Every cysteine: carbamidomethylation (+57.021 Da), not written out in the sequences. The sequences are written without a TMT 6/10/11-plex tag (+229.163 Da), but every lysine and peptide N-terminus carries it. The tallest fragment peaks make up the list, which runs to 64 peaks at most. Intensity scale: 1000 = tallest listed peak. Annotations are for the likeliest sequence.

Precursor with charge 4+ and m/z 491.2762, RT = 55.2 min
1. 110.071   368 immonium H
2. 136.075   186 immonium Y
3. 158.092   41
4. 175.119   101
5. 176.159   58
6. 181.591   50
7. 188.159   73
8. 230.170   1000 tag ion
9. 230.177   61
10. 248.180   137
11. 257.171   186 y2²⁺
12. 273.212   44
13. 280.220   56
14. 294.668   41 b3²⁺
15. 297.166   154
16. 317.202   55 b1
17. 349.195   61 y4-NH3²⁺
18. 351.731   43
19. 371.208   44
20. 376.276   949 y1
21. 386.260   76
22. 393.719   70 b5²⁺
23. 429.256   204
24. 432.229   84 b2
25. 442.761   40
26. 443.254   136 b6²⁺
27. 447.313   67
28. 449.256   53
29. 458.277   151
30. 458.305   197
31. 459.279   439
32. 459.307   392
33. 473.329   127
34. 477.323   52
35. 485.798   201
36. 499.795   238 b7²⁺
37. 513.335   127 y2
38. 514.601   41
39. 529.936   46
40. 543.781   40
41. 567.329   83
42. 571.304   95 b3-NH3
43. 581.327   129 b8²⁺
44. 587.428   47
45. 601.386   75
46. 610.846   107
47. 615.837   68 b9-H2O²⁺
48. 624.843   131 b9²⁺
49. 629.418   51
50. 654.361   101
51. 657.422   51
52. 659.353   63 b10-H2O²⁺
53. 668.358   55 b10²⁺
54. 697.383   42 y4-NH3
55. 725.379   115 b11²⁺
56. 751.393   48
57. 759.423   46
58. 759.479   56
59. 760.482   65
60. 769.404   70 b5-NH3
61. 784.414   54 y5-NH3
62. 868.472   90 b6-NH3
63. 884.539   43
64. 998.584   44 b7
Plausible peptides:
1) SDRPTVIYSSNHK, firm
Mods: only the fixed ones | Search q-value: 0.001 | Neutral mass: 1961.076 Da | Termini: one end was not made by the enzyme

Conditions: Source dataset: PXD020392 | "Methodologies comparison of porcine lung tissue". The sample derives from Sus scrofa domesticus. Sample details: material: lung tissue; tmt mix: control and hydrogen sulfide inhalation lung samples; fraction: fraction 4. The protease used was trypsin. Acquisition: HCD on Orbitrap Fusion Lumos.